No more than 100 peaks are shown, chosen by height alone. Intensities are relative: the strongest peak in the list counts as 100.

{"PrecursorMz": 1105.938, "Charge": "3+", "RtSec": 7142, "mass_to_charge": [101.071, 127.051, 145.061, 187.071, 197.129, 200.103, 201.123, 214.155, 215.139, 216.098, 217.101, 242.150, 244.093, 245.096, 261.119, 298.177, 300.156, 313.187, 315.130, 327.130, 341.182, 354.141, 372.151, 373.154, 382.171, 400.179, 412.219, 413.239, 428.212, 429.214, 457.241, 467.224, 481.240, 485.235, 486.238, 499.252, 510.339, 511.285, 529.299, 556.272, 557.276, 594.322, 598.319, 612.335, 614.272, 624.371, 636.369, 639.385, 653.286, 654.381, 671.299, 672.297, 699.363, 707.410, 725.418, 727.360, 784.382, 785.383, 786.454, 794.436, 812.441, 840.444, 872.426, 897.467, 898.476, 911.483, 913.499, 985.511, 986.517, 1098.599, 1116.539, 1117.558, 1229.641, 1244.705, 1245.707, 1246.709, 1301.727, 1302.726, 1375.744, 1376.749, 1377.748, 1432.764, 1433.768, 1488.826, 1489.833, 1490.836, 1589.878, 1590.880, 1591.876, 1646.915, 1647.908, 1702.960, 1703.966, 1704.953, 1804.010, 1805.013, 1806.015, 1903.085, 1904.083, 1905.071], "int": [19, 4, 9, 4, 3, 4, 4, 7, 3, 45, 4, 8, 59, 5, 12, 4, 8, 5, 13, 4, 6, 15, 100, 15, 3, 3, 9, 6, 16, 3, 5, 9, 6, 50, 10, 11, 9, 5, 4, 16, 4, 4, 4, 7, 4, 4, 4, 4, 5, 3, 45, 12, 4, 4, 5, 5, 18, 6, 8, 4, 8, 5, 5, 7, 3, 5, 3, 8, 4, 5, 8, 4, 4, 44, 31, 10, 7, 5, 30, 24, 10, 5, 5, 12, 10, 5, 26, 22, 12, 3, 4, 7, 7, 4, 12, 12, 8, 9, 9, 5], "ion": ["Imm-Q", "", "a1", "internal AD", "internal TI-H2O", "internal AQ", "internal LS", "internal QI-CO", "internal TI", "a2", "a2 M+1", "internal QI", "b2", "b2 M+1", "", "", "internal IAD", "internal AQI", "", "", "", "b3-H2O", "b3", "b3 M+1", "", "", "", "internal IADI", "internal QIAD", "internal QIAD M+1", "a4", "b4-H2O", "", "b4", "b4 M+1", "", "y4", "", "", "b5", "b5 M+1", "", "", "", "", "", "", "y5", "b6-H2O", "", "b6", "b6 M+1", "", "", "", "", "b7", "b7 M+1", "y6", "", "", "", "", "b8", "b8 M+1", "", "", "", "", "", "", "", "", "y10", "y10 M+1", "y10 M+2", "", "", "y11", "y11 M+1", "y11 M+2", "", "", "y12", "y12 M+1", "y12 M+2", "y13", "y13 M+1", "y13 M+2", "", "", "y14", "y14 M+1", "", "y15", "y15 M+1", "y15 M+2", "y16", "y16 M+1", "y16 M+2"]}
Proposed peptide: [+57.0215]-DAQIADILSTAGTVVTITIMPTFIFEHIIK - 70%
Observed mass: 3314.792 Da

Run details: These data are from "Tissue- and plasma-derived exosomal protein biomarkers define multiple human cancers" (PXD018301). The study's record names Homo sapiens and Mus musculus. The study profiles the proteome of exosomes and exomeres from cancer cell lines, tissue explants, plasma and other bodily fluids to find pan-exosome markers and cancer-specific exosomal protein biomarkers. Recorded for this sample: strain: AsPC-1 (pancreatic cancer cell line); material: exosomes from cell culture supernatant; extract: sequential ultracentrifugation, tryptic digest. The digest was prepared with trypsin. Fragment ions were generated by HCD.